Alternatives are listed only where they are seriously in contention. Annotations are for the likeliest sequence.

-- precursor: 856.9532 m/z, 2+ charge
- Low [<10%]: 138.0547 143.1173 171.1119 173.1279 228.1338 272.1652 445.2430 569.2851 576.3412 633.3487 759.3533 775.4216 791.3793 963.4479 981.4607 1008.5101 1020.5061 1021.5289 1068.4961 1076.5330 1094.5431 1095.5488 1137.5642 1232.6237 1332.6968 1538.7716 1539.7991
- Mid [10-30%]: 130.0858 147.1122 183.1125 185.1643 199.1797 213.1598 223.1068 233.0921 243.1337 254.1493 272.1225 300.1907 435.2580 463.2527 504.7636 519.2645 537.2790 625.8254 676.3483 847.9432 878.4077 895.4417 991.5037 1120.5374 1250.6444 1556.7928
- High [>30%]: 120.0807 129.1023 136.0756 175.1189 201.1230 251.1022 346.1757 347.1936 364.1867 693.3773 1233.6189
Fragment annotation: y1 +R = 175.1189; y6 = 693.3773; y8 +SD = 895.4417; y9 +L = 1008.5101; y9 2+ = 504.7636; y10 +E = 1137.5642; y10 2+ = 569.2851; y11 +L = 1250.6444; y11 2+ = 625.8254; y14 2+ +SLV = 775.4216; b2 +YS = 251.1022; b3 +L = 364.1867; b4 +V = 463.2527; b5 +L = 576.3412; b14 = 1538.7716; y6-NH3 = 676.3483; y7-NH3 = 791.3793; y8-NH3 = 878.4077; y9-NH3 = 991.5037; y10-NH3 = 1120.5374; y11-H2O = 1232.6237; y11-NH3 = 1233.6189; y12-NH3 = 1332.6968; b2-H2O = 233.0921; b3-H2O = 346.1757; b4-H2O = 445.2430; a2 = 223.1068; a4 = 435.2580; precursor-H2O 2+ = 847.9432; internal SL-CO = 173.1279; internal SL-H2O = 183.1125; internal LV-CO = 185.1643; internal SL = 201.1230; internal LV = 213.1598; internal LE = 243.1337; internal SLV = 300.1907; imm F = 120.0807; imm Y = 136.0756
Peptide candidates: {"YSLVLELSDSGAFRR": "99%"}
Mods: none
Calculated monoisotopic mass: 1711.8893 Da
Error: +1.5 ppm
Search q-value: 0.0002
Source protein: Adipocyte plasma membrane-associated protein (APMAP, Q9HDC9)
Location: 361-375
Taxon: Homo sapiens
Observed mass: 1711.892 Da

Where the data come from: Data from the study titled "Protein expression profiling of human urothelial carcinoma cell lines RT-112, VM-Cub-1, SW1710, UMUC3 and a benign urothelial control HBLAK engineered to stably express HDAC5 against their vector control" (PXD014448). Taxon: Homo sapiens. Recorded for this sample: strain: HBLAK; material: cultured cells; genotype: empty vector control; health: benign urothelial; medium: CnT-Prime epithelial culture medium. For digestion, trypsin was used. Recorded with HCD fragmentation (instrument: Q Exactive).